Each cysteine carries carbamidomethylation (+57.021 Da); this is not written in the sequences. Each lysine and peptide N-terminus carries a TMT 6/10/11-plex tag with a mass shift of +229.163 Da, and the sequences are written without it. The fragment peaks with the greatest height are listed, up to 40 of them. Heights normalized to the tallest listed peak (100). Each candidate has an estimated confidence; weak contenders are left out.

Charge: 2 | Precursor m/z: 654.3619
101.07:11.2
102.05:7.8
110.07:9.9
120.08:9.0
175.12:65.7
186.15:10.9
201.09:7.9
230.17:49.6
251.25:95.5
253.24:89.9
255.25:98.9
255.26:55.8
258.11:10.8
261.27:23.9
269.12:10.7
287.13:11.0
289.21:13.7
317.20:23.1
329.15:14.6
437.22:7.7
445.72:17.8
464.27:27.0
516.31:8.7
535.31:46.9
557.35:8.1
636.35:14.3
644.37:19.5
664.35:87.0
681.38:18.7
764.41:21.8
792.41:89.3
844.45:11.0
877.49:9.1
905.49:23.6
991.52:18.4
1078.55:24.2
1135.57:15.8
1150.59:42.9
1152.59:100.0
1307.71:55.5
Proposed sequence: SFAEQLVER
Chance of being right: 0.99
Chemical formula: C55[13C]4H95N14[15N]O18 | Theoretical neutral mass: 1306.7084 Da | Precursor error: +0.6 ppm | From protein: Cytochrome P450 family 8 subfamily B member 1, tandem duplicate 2 (A0A3Q2ECB1) | Residues: 110-118 | Precursor neutral mass: 1306.709 Da | Stretches of unproven order: V7-E8
Fragment annotation: 101.07 is immonium Q, 102.05 is immonium E, 120.08 is immonium F, 175.12 is y1, 230.17 is intact tag, 287.13 is y2-NH3, 289.21 is a1, 317.20 is b1, 329.15 is internal AEQ, 464.27 is b2, 516.31 is y4, 535.31 is b3, 636.35 is a4, 644.37 is y5, 664.35 is b4, 764.41 is a5, 792.41 is b5, 844.45 is y7, 877.49 is a6, 905.49 is b6, 991.52 is y8, 1307.71 is prec

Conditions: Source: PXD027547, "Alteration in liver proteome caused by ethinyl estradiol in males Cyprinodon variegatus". Taxonomy: Cyprinodon variegatus. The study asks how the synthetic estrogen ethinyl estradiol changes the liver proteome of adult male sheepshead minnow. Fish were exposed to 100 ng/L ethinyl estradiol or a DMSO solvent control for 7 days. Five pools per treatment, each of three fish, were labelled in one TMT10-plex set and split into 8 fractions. Sample conditions: run type: fraction series; material: liver; sex: male; TMT mix: 5 ethinyl estradiol 100 ng/L pools and 5 solvent control (DMSO) pools; time: 7 days exposure. Protease: trypsin. MS instrument: LTQ Orbitrap Elite.